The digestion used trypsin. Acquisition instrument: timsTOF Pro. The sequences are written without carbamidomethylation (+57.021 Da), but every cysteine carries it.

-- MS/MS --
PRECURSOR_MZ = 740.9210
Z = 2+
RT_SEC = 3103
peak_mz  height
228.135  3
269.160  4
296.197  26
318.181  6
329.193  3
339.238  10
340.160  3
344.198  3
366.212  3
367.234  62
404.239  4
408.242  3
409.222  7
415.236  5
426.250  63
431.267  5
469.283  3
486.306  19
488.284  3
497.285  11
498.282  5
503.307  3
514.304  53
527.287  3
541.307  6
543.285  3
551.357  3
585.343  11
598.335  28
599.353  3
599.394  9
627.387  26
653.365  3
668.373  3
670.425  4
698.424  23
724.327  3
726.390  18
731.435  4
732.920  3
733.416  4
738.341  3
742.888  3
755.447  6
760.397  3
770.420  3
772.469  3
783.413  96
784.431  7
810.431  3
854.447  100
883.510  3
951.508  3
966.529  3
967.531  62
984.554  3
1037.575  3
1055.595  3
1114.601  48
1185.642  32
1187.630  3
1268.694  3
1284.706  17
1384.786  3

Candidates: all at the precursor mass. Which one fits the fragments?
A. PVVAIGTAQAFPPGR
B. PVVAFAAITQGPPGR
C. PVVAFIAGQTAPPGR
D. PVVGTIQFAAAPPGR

C, PVVAFIAGQTAPPGR. Count the b and y ions that match: 8 for A, 11 for B, 20 for C and 8 for D.

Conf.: very strong, 99%
Identified fragments: {"296.197": "b3", "318.181": "internal VAF", "329.193": "y3", "339.238": "a4", "367.234": "b4", "409.222": "y4-NH3", "426.250": "y4", "431.267": "internal VAFI", "486.306": "a5", "497.285": "y5", "514.304": "b5", "598.335": "y6", "599.394": "a6", "627.387": "b6", "670.425": "a7", "698.424": "b7", "726.390": "y7", "755.447": "b8", "783.413": "y8", "854.447": "y9", "883.510": "b9", "967.531": "y10", "984.554": "b10", "1037.575": "b11-H2O", "1055.595": "b11", "1114.601": "y11", "1185.642": "y12", "1284.706": "y13"}